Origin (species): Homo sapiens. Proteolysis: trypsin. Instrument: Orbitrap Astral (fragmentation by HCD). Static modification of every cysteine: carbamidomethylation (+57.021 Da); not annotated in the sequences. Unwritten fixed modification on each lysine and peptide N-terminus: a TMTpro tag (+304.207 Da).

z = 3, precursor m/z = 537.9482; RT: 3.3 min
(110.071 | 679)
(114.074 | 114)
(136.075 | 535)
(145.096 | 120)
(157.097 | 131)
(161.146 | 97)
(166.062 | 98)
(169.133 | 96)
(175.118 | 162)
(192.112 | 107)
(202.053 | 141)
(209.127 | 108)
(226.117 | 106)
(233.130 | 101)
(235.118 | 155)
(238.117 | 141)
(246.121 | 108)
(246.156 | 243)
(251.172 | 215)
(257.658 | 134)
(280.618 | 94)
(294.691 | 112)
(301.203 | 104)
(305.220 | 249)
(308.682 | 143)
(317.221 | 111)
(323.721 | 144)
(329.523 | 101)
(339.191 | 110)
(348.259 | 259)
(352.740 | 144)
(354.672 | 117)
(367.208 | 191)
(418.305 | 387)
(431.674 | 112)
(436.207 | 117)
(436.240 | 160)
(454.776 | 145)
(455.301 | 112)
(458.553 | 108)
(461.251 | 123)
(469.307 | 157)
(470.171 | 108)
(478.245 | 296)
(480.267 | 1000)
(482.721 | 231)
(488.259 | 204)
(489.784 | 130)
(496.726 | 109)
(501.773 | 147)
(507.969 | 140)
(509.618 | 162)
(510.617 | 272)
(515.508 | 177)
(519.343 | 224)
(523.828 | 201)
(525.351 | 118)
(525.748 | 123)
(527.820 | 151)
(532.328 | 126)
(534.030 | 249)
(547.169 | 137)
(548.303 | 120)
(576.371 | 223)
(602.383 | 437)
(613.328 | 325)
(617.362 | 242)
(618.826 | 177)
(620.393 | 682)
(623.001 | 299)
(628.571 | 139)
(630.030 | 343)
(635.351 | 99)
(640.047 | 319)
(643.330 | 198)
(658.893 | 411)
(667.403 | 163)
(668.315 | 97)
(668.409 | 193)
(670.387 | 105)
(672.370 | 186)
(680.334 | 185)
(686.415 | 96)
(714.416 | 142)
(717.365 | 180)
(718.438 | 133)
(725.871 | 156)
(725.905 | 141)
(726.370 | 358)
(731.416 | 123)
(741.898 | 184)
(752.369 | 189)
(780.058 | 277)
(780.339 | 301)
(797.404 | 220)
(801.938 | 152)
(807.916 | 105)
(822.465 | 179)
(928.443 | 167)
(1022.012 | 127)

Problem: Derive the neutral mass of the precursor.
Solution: 1610.823 Da, found by subtracting 1.00728 from the m/z and multiplying the difference by 3.

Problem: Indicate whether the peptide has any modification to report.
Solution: Yes. Modification list: oxidation on M6.

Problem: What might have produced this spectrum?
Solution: LTTMAM(ox)YPHAR
Conf.: probable, 95%

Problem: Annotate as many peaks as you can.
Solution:
175.12 → y1 +R
246.16 → y2 +A
192.11 → y3++ +H
480.27 → y4 +P
643.33 → y5 +Y
496.73 → y8++ +MAM(ox)
519.34 → b2 +LT
620.39 → b3 +T
822.47 → b5 +MA
726.37 → y6-CH4SO
797.40 → y7-CH4SO
928.44 → y8-CH4SO
602.38 → b3-H2O
110.07 → Imm-H
136.08 → Imm-Y

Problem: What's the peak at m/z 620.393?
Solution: The peak at m/z 620.393 is the ion b3, which here means the first 3 residues (LTT), charge 1+.

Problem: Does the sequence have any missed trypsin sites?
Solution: No missed cleavages.

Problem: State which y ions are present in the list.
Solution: y1, y2, y3, y4, y5 and y8.

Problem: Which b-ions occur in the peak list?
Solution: b2, b3 and b5.